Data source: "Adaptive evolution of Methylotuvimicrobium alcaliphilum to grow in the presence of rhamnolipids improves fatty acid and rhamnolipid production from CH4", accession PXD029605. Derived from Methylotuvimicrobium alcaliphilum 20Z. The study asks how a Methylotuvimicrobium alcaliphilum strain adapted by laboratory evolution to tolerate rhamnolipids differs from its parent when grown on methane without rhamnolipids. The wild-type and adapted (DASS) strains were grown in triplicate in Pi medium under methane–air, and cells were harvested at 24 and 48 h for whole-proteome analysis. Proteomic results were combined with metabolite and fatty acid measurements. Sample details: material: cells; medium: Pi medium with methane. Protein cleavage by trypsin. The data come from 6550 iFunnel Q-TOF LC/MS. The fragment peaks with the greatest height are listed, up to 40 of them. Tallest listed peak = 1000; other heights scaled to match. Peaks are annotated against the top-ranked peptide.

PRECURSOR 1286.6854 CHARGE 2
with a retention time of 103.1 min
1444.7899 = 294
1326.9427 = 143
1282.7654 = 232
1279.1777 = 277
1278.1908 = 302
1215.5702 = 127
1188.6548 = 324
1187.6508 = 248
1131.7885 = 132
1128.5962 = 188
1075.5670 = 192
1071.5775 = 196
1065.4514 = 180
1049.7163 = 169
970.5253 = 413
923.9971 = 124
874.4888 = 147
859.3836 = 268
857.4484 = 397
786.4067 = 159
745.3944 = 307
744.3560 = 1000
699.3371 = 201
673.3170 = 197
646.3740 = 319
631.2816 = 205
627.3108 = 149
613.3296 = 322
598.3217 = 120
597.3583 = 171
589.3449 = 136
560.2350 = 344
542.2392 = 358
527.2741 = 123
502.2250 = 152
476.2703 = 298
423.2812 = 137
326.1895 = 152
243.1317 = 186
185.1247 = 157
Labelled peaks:
m/z 476.2703: y4
m/z 589.3449: y5
m/z 646.3740: y6
m/z 874.4888: y8
m/z 1187.6508: y11
m/z 1444.7899: y14
m/z 560.2350: b5
m/z 673.3170: b6
m/z 744.3560: b7
m/z 857.4484: b8
m/z 970.5253: b9
m/z 1071.5775: b10
m/z 1128.5962: b11
m/z 1278.1908: parent-NH3++
m/z 243.1317: internal LE
m/z 1188.6548: y11 isotope
Leading candidate: AMLEDIAILTGGTVIAEEVGLSLEK - 99%
Elemental formula: C113H194N26O39S | Theoretical neutral mass: 2571.3717 Da | Precursor mass error: -6.0 ppm | Intensity explained: 52% | Bonds covered: 12 of 24 | Protein's organism: Methylotuvimicrobium alcaliphilum | Order taken from the database: A1-D5, G12-V14, I15-E17, E18-V19, S22-K25